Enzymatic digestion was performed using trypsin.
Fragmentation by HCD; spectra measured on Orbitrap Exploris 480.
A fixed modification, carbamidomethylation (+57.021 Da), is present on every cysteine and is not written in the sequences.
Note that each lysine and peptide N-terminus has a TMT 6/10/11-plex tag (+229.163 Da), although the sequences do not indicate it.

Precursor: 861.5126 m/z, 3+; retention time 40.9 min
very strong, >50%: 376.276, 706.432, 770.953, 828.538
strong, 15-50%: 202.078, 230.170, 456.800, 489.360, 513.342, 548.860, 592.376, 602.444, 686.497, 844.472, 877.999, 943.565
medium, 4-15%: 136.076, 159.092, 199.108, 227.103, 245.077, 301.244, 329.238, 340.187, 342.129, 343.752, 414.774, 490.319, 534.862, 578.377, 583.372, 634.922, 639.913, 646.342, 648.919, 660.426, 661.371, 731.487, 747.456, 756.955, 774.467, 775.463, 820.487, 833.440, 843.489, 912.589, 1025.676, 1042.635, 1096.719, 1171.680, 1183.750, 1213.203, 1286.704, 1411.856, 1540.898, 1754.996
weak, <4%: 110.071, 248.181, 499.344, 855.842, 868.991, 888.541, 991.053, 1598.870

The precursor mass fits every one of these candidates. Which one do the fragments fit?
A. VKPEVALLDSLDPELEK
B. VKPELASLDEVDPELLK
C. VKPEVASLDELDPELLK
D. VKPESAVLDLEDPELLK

(B)
Tally of matched b and y ions: 7 for A, 30 for B, 16 for C and 17 for D.

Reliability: near certain
Ions assigned: 828.538 (y5) | 706.432 (b9^2) | 770.953 (b10^2) | 376.276 (y1) | 230.170 (tag ion) | 877.999 (b12^2) | 592.376 (b7^2) | 489.360 (y2) | 602.444 (y3) | 943.565 (y6) | 548.860 (b6^2) | 513.342 (b5^2) | 456.800 (b4^2) | 686.497 (b2) | 227.103 (int(PE)) | 731.487 (y4) | 414.774 (y5^2) | 820.487 (b11^2) | 583.372 (b7-18^2) | 648.919 (b8^2) | 340.187 (int(PEL)) | 343.752 (b2^2) | 1042.635 (y7) | 329.238 (b1) | 1096.719 (b6) | 1754.996 (b12) | 199.108 (int(PE-28)) | 342.129 (int(DPE)) | 1286.704 (y9) | 1540.898 (b10) | 1411.856 (b9) | 1025.676 (b5) | 639.913 (b8-18^2) | 301.244 (a1) | 1183.750 (b7) | 245.077 (int(DE)) | 912.589 (b4) | 1171.680 (y8) | 855.842 (precursor-17^3) | 991.053 (b14^2) | 868.991 (b12-18^2)